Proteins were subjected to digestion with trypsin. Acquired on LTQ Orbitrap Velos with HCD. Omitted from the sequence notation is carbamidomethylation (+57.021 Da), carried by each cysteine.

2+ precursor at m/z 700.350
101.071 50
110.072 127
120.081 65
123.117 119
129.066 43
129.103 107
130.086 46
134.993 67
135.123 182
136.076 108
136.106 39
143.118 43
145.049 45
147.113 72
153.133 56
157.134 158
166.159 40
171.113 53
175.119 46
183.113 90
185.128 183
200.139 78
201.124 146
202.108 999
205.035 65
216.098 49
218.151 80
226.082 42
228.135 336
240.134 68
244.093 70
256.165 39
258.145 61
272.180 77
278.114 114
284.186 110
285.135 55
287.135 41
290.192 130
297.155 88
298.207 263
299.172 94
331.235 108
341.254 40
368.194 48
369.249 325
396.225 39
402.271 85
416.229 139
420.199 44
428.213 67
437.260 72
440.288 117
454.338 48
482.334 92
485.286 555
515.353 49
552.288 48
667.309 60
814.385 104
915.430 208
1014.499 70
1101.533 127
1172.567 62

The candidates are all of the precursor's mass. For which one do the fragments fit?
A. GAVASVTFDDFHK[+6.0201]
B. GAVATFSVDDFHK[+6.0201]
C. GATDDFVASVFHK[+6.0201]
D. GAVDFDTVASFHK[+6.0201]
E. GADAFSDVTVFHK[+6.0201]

A

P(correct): 99%
Peak annotations: 153.133 (y1), 290.192 (y2), 437.260 (y3), 552.288 (y4), 667.309 (y5), 814.385 (y6), 915.430 (y7), 1014.499 (y8), 1101.533 (y9), 1172.567 (y10), 129.066 (b2), 228.135 (b3), 299.172 (b4), 135.123 (y1-H2O), 136.106 (y1-NH3), 272.180 (y2-H2O), 368.194 (b5-H2O), 101.071 (a2), 200.139 (a3), 240.134 (internal VAS-H2O), 258.145 (internal VAS), 110.072 (Imm-H), 120.081 (Imm-F)